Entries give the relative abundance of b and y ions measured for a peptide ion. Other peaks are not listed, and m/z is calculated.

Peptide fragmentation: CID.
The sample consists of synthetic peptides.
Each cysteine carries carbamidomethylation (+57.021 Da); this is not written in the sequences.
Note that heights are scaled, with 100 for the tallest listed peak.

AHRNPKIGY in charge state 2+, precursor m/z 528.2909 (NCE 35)
<pre>
182.081/5 (y1)
209.103/6 (b2)
239.103/5 (y2)
289.171/1 (y5^2)
352.187/35 (y3)
365.204/5 (b3)
409.243/100 (b7^2)
424.243/3 (y7^2)
437.754/61 (b8^2)
479.247/12 (b4)
480.282/4 (y4)
492.772/14 (y8^2)
577.334/8 (y5)
691.377/2 (y6)
704.395/30 (b6)
817.479/2 (b7)
847.478/8 (y7)
</pre>

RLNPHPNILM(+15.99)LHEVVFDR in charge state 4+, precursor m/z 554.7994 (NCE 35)
<pre>
175.119/5 (y1)
206.787/1 (b5^3)
290.146/1 (y2)
309.677/9 (b5^2)
384.235/11 (b3)
401.554/2 (b10^3)
415.225/6 (b7^2)
425.557/1 (y10^3)
437.214/7 (y3)
451.230/7 (y7^2)
463.252/8 (y11^3)
471.767/7 (b8^2)
481.288/8 (b4)
484.935/21 (b12^3)
501.266/2 (y12^3)
507.772/5 (y8^2)
527.949/26 (b13^3)
528.309/42 (b9^2)
533.617/100 (y13^3)
536.283/35 (y4)
560.972/8 (b14^3)
579.303/2 (y14^3)
581.290/6 (y9^2)
593.994/9 (b15^3)
601.827/14 (b10^2)
611.654/2 (y15^3)
618.347/71 (b5)
635.351/21 (y5)
637.832/16 (y10^2)
643.017/1 (b16^3)
649.668/2 (y16^3)
658.369/14 (b11^2)
681.359/32 (b17^3)
687.363/2 (y17^3)
694.374/16 (y11^2)
726.898/5 (b12^2)
751.395/13 (y12^2)
764.394/22 (y6)
791.420/6 (b13^2)
799.922/46 (y13^2)
868.451/1 (y14^2)
890.488/1 (b15^2)
901.453/2 (y7)
</pre>

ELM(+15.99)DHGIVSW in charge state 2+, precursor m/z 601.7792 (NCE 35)
<pre>
205.097/40 (y1)
243.134/1 (b2)
292.129/100 (y2)
390.169/1 (b3)
391.198/36 (y3)
456.218/2 (b8^2)
480.716/4 (y8^2)
499.734/12 (b9^2)
537.258/2 (y9^2)
561.303/3 (y5)
642.255/2 (b5)
812.361/65 (b7)
813.389/22 (y7)
911.429/93 (b8)
960.424/4 (y8)
998.461/32 (b9)
</pre>

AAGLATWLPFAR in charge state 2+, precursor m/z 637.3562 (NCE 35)
<pre>
200.103/2 (b3)
246.156/1 (y2)
313.187/11 (b4)
384.224/15 (b5)
393.224/2 (y3)
485.272/12 (b6)
490.277/100 (y4)
537.808/2 (y9^2)
566.319/4 (y10^2)
603.361/54 (y5)
671.351/23 (b7)
784.435/51 (b8)
789.441/42 (y6)
890.488/56 (y7)
961.525/42 (y8)
1028.556/1 (b10)
1099.594/3 (b11)
1131.631/1 (y10)
</pre>

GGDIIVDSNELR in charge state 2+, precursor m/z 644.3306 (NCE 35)
<pre>
230.077/4 (b3)
288.203/7 (y2)
343.161/19 (b4)
367.177/1 (y6^2)
416.712/2 (y7^2)
417.246/6 (y3)
456.245/36 (b5)
473.254/2 (y8^2)
529.796/9 (y9^2)
531.289/18 (y4)
555.314/28 (b6)
587.309/8 (y10^2)
615.820/3 (y11^2)
618.321/81 (y5)
670.341/13 (b7)
733.348/53 (y6)
757.373/10 (b8)
832.416/100 (y7)
871.416/4 (b9)
945.500/50 (y8)
1000.458/6 (b10)
1058.584/2 (y9)
1113.542/5 (b11)
</pre>

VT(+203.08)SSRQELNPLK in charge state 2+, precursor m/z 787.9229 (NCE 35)
<pre>
260.197/3 (y2)
357.250/57 (y3)
471.293/15 (y4)
491.235/3 (b3)
499.293/5 (y8^2)
542.809/6 (y9^2)
552.780/2 (b8^2)
584.377/45 (y5)
586.325/8 (y10^2)
609.802/2 (b9^2)
713.419/9 (y6)
714.870/7 (b11^2)
734.368/11 (b5)
738.389/8 (y11^2)
841.478/9 (y7)
862.427/4 (b6)
991.469/40 (b7)
997.579/6 (y8)
1084.611/6 (y9)
1104.553/19 (b8)
1171.643/4 (y10)
1218.596/100 (b9)
1428.733/23 (b11)
</pre>

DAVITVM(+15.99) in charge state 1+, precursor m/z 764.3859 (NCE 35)
<pre>
265.122/14 (y2)
286.140/11 (b3)
366.169/62 (y3)
399.224/11 (b4)
479.253/51 (y4)
500.271/38 (b5)
578.322/14 (y5)
599.340/100 (b6)
</pre>

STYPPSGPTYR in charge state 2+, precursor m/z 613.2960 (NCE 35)
<pre>
352.150/1 (b3)
389.198/2 (y7^2)
437.725/100 (y8^2)
449.203/1 (b4)
519.256/29 (y9^2)
569.780/1 (y10^2)
593.304/2 (y5)
777.389/6 (y7)
874.442/17 (y8)
</pre>

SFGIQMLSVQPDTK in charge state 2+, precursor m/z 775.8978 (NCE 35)
<pre>
235.108/2 (b2)
248.160/11 (y2)
292.129/6 (b3)
363.187/2 (y3)
405.213/10 (b4)
460.240/100 (y4)
533.272/6 (b5)
588.299/37 (y5)
630.337/4 (y11^2)
658.848/2 (y12^2)
664.312/11 (b6)
687.367/22 (y6)
732.382/4 (y13^2)
864.428/9 (b8)
887.483/32 (y8)
963.497/17 (b9)
1018.524/29 (y9)
1091.555/61 (b10)
1146.582/37 (y10)
1188.608/1 (b11)
1303.635/6 (b12)
1316.688/7 (y12)
1404.683/4 (b13)
</pre>

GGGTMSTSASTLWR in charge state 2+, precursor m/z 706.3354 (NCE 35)
<pre>
361.198/40 (y2)
404.160/10 (b5)
474.282/25 (y3)
491.192/10 (b6)
575.330/40 (y4)
592.240/5 (b7)
620.803/10 (y11^2)
649.314/10 (y12^2)
662.362/70 (y5)
677.825/15 (y13^2)
679.272/25 (b8)
733.399/50 (y6)
750.309/10 (b9)
820.431/75 (y7)
837.341/15 (b10)
921.479/70 (y8)
1008.511/100 (y9)
1051.472/15 (b12)
1139.551/25 (y10)
1237.552/10 (b13)
</pre>

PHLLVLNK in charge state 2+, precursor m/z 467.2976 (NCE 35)
<pre>
147.113/2 (y1)
235.119/75 (b2)
261.156/9 (y2)
348.203/9 (b3)
374.240/12 (y3)
418.771/84 (y7^2)
461.287/8 (b4)
473.308/7 (y4)
560.355/17 (b5)
586.392/50 (y5)
673.440/14 (b6)
699.476/100 (y6)
787.482/8 (b7)
836.535/6 (y7)
</pre>

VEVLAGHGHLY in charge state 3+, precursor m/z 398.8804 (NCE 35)
<pre>
182.081/5 (y1)
216.616/1 (y3^2)
229.118/28 (b2)
295.165/4 (y2)
313.656/1 (y5^2)
328.187/3 (b3)
342.167/2 (y6^2)
353.698/1 (b7^2)
377.685/5 (y7^2)
382.208/2 (b8^2)
434.227/18 (y8^2)
450.738/7 (b9^2)
483.761/100 (y9^2)
489.246/2 (y4)
507.280/4 (b10^2)
548.283/49 (y10^2)
569.329/1 (b6)
683.326/2 (y6)
754.363/3 (y7)
</pre>

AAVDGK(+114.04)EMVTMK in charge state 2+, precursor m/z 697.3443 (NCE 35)
<pre>
242.150/5 (b3)
278.153/11 (y2)
357.177/20 (b4)
369.680/4 (y6^2)
379.201/79 (y3)
414.198/5 (b5)
458.713/2 (b8^2)
478.269/28 (y4)
490.749/7 (y7^2)
508.247/2 (b9^2)
519.260/31 (y8^2)
558.771/4 (b10^2)
576.773/80 (y9^2)
609.310/36 (y5)
624.292/2 (b11^2)
626.307/100 (y10^2)
656.336/31 (b6)
661.826/21 (y11^2)
738.352/56 (y6)
785.379/17 (b7)
916.419/19 (b8)
980.490/17 (y7)
1015.488/63 (b9)
1037.512/80 (y8)
1116.535/16 (b10)
1152.539/60 (y9)
1247.576/19 (b11)
1251.607/6 (y10)
</pre>

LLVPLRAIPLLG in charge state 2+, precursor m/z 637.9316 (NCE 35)
<pre>
189.123/2 (y2)
227.175/8 (b2)
326.244/7 (b3)
399.260/58 (y4)
438.805/2 (b8^2)
475.313/15 (y9^2)
487.331/7 (b9^2)
512.344/2 (y5)
524.847/13 (y10^2)
536.381/2 (b5)
543.874/45 (b10^2)
600.416/62 (b11^2)
763.519/3 (b7)
876.603/100 (b8)
949.619/38 (y9)
1048.688/6 (y10)
1086.740/15 (b10)
</pre>